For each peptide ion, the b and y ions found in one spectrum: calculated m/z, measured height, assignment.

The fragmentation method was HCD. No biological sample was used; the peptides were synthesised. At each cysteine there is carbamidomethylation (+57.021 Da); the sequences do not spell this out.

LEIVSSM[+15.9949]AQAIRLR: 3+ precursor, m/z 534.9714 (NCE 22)
243.134|35 "b(2)", 356.218|12 "b(3)",
455.286|5 "b(4)", 487.782|1 "y(8)++",
531.298|11 "y(9)++", 542.318|1 "b(5)",
574.814|48 "y(10)++", 624.348|55 "y(11)++",
658.356|1 "b(12)++", 680.890|100 "y(12)++",
745.411|20 "y(13)++"

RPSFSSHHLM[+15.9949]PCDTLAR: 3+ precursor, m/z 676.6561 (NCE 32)
175.119|26 "y(1)", 246.156|4 "y(2)",
359.240|3 "y(3)", 400.196|7 "b(7)++",
416.703|15 "y(7)++", 460.288|27 "y(4)",
468.725|87 "b(8)++", 490.220|2 "y(8)++",
525.267|41 "b(9)++", 546.762|2 "y(9)++",
575.294|8 "b(5)", 598.785|40 "b(10)++",
615.292|24 "y(10)++", 662.326|11 "b(6)",
683.821|2 "y(11)++", 735.345|5 "y(6)",
784.840|8 "b(13)++", 799.385|100 "b(7)",
832.398|100 "y(7)", 835.364|5 "b(14)++",
927.425|2 "b(16)++", 936.430|15 "y(16)++",
936.443|15 "b(8)", 979.434|23 "y(8)",
1049.528|5 "b(9)", 1092.518|12 "y(9)",
1196.563|3 "b(10)", 1229.577|2 "y(10)"

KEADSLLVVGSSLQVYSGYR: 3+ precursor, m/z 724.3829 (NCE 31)
175.119|13 "y(1)", 258.145|3 "b(2)",
323.153|2 "y(5)++", 329.182|5 "b(3)",
338.182|4 "y(2)", 395.204|17 "y(3)",
428.742|7 "b(8)++", 436.717|3 "y(7)++",
478.277|5 "b(9)++", 482.236|37 "y(4)",
493.259|2 "y(8)++", 506.787|4 "b(10)++",
644.325|6 "b(6)", 645.299|100 "y(5)",
658.336|3 "y(12)++", 714.391|7 "b(14)++",
744.367|83 "y(6)", 757.409|8 "b(7)",
763.925|11 "b(15)++", 856.477|54 "b(8)",
872.426|79 "y(7)", 955.546|21 "b(9)",
957.502|2 "y(18)++", 985.510|17 "y(8)",
1012.567|7 "b(10)", 1072.542|12 "y(9)",
1159.574|9 "y(10)", 1186.631|8 "b(12)",
1216.596|28 "y(11)", 1315.664|6 "y(12)"

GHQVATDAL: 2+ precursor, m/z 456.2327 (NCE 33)
132.102|100 "y(1)", 195.088|45 "b(2)",
203.139|33 "y(2)", 247.130|6 "b(5)++",
297.653|4 "b(6)++", 323.146|91 "b(3)",
390.685|2 "b(8)++", 422.215|56 "b(4)",
493.252|49 "b(5)", 594.299|11 "b(6)",
709.326|50 "b(7)", 780.363|20 "b(8)"

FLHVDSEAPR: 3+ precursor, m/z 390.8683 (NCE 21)
136.589|11 "y(2)++", 172.108|9 "y(3)++",
175.119|14 "y(1)", 236.629|1 "y(4)++",
249.147|1 "b(4)++", 261.160|3 "b(2)",
272.172|98 "y(2)", 280.145|5 "y(5)++",
306.661|27 "b(5)++", 337.659|1 "y(6)++",
343.209|100 "y(3)", 350.177|8 "b(6)++",
387.193|1 "y(7)++", 398.219|19 "b(3)",
414.698|18 "b(7)++", 450.217|3 "b(8)++",
455.723|20 "y(8)++", 472.251|24 "y(4)",
497.287|7 "b(4)", 512.265|38 "y(9)++",
559.283|20 "y(5)", 612.314|21 "b(5)",
674.310|9 "y(6)", 699.346|23 "b(6)",
773.379|8 "y(7)", 828.389|25 "b(7)",
899.426|2 "b(8)"

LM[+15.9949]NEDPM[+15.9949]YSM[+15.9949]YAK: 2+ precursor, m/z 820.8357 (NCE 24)
147.113|8 "y(1)", 218.150|9 "y(2)",
261.127|65 "b(2)", 375.170|16 "b(3)",
381.213|10 "y(3)", 504.212|31 "b(4)",
511.720|7 "y(8)++", 528.249|8 "y(4)",
569.233|2 "y(9)++", 615.281|23 "y(5)",
619.239|63 "b(5)", 633.755|1 "y(10)++",
690.776|10 "y(11)++", 716.292|1 "b(6)",
764.294|20 "y(12)++", 778.344|13 "y(6)",
863.327|5 "b(7)", 925.379|3 "y(7)",
1022.432|100 "y(8)", 1026.391|6 "b(8)",
1113.423|2 "b(9)", 1137.459|40 "y(9)",
1260.458|2 "b(10)", 1266.502|11 "y(10)",
1380.545|52 "y(11)", 1423.521|2 "b(11)",
1494.559|3 "b(12)", 1527.580|1 "y(12)"